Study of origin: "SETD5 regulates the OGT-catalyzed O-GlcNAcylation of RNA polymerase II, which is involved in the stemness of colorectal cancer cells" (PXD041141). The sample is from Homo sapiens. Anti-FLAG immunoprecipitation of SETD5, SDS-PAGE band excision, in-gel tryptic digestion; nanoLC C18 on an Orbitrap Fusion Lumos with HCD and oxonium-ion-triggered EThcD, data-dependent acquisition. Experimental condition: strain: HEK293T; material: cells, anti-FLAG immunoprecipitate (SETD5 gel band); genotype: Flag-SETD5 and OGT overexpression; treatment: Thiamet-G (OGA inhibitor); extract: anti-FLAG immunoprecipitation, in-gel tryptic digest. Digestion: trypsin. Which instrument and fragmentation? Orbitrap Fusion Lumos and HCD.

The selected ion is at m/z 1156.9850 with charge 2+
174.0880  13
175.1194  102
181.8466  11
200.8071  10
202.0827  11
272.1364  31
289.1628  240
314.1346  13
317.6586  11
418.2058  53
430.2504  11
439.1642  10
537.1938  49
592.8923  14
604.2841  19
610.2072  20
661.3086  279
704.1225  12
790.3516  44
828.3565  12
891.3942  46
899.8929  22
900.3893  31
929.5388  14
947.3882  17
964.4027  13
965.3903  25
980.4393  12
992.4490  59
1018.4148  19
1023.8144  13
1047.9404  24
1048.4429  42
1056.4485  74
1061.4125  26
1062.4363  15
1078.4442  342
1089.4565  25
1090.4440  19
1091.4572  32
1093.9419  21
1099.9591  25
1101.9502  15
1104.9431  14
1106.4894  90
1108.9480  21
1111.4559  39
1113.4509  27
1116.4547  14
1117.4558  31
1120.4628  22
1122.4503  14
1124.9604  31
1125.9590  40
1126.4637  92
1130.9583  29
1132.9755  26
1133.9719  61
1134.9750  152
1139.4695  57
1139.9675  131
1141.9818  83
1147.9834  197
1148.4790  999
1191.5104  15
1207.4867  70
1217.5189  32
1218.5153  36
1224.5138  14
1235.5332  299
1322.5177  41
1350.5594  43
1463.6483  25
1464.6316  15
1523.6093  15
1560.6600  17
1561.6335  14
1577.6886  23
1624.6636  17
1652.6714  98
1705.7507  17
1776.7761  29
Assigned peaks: y_1 +R at 175.12 | y_2 +N at 289.16 | y_3 +E at 418.21 | y_4 +W at 604.28 | y_5 +G at 661.31 | y_6 +E at 790.35 | y_7 +T at 891.39 | y_8 +T at 992.45 | y_9 +N at 1106.49 | y_10 +E at 1235.53 | y_11 +D at 1350.56 | y_12 +L at 1463.65 | y_13 +N at 1577.69 | y_14 +Q at 1705.75 | y_15 +A at 1776.78 | y_16 2+ +E(+21.98) at 964.40 | y_18 2+ +PS at 1056.45 | y_19 2+ +S at 1099.96 | b_2 +NS at 202.08 | b_5 +PSE(+21.98) at 537.19 | b_10 at 1078.44 | b_11 +E at 1207.49 | b_15 at 1652.67 | y_2-NH3 at 272.14 | y_9-NH3 at 1089.46 | y_10-H2O at 1217.52 | y_10-NH3 at 1218.52 | y_13-NH3 at 1560.66 | y_18-NH3 2+ at 1047.94 | y_19-NH3 2+ at 1091.46 | b_10-NH3 at 1061.41 | a_2 at 174.09 | precursor-H2O 2+ at 1147.98 | precursor-NH3 2+ at 1148.48 | y_18-NH3 2+ iso1 at 1048.44
ID: NSPSEAQNLDENTTEGWENR with a sodium ion in place of a proton (+21.982 Da) (unlocalised)
Probability correct: 0.90
Other contenders: n/a
Source protein: Histone-lysine N-methyltransferase SETD5 (SETD5, Q9C0A6); Organism: Homo sapiens; Neutral mass: 2311.955 Da